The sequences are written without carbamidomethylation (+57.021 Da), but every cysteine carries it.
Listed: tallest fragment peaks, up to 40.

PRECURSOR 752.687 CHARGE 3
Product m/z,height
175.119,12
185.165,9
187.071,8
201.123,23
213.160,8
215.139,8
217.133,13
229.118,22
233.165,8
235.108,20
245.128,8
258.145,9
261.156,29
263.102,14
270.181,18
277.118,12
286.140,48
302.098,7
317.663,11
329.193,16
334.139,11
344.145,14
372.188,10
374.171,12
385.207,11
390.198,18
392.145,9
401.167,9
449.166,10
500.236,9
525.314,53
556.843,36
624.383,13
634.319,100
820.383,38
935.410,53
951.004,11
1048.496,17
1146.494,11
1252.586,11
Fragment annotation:
mz,ion
634.319,y6
935.410,y9
286.140,b3
820.383,y8
261.156,y3
201.123,DI-CO internal
229.118,DI internal
235.108,DF-CO internal
390.198,y4
1048.496,y10
263.102,DF internal
344.145,DID internal
217.133,PF-CO internal
374.171,EPF internal
277.118,FE internal
1252.586,y12
334.139,FEG internal
385.207,b4
317.663,y6++
449.166,DFEG internal
372.188,y4-H2O
500.236,b5
392.145,DFE internal
258.145,a3
185.165,IV-CO internal
245.128,PF internal
213.160,IV internal
187.071,EG internal
302.098,DGE internal
Leading candidate: GDIVDIDFEGFIDGEPFEGGK, confident
PTMs: none
Molecular formula: C102H146N22O36
Bond coverage: 10 of 20
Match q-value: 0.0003
Measured neutral mass: 2255.039 Da

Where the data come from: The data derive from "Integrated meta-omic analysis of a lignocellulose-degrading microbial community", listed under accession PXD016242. Recorded for this sample: organism: SEM1b microbial consortium (Ruminiclostridium thermocellum, Coprothermobacter proteolyticus, Methanothermobacter thermautotrophicus and others); material: cells from culture; medium: spruce cellulose medium; time: 23 h. Enzyme: trypsin. Run on Q Exactive, fragmented with HCD.